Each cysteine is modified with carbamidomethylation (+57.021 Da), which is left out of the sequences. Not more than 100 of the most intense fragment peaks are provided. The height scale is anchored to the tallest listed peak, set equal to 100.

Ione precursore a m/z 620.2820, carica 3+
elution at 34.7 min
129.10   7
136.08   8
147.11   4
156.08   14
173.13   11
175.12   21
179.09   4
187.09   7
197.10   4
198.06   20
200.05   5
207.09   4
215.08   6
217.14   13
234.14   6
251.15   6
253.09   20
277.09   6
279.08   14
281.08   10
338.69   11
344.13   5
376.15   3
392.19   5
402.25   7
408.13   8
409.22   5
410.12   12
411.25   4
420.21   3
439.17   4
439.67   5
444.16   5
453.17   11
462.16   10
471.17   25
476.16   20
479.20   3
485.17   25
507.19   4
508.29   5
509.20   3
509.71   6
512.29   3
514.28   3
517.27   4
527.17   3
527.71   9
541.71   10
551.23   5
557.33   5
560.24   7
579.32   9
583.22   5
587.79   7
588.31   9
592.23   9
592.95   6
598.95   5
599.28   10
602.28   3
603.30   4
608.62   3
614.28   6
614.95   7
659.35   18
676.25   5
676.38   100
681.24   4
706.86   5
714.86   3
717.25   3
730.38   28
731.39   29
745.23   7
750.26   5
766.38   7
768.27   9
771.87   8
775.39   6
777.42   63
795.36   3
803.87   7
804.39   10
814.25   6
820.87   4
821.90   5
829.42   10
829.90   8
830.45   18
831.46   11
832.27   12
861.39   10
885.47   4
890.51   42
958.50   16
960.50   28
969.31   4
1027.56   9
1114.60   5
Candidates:
1. HN[Deamidated]NCM[Oxidation]ASHLTPAVYAR (99%)
Mods: deamidation on N2 and oxidation on M5; Calculated monoisotopic mass: 1857.8250 Da; Error: -0.5 ppm; Matched intensity: 48%; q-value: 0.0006; Protein: Creatine kinase U-type, mitochondrial (Ckmt1, P30275); Location: 60-75; Organism: Mus musculus; Order not shown by the fragments: N3-C4, M5-A6, Y14-A15
Peak labels: 175.12 y1; 409.22 y3; 508.29 y4; 579.32 y5; 676.38 y6; 338.69 y6^2; 777.42 y7; 890.51 y8; 1027.56 y9; 514.28 y9^2; 1114.60 y10; 803.87 y14^2; 861.39 y15^2; 253.09 b2; 527.17 b4; 745.23 b6; 832.27 b7; 969.31 b8; 485.17 b8^2; 541.71 b9^2; 592.23 b10^2; 392.19 y3-NH3; 659.35 y6-NH3; 795.36 y14-NH3^2; 681.24 b6-CH4SO; 768.27 b7-CH4SO; 814.25 b7-H2O; 408.13 b7-NH3^2; 476.16 b8-H2O^2; 583.22 b10-H2O^2; 598.95 prec-CH4SO^3; 614.28 prec-H2O^3; 251.15 int(HL); 136.08 Imm-Y; 599.28 prec-CH4SO^3 13C

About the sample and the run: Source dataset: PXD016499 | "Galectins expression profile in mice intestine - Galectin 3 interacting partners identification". In terms of species, the sample is from Mus musculus. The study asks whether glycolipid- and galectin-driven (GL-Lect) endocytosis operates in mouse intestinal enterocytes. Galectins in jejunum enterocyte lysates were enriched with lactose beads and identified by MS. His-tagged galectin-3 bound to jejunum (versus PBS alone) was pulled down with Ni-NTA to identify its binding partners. Experimental condition: strain: C57BL/6; material: jejunum enterocytes. The protein sample was treated with trypsin for digestion. The data were collected using HCD fragmentation.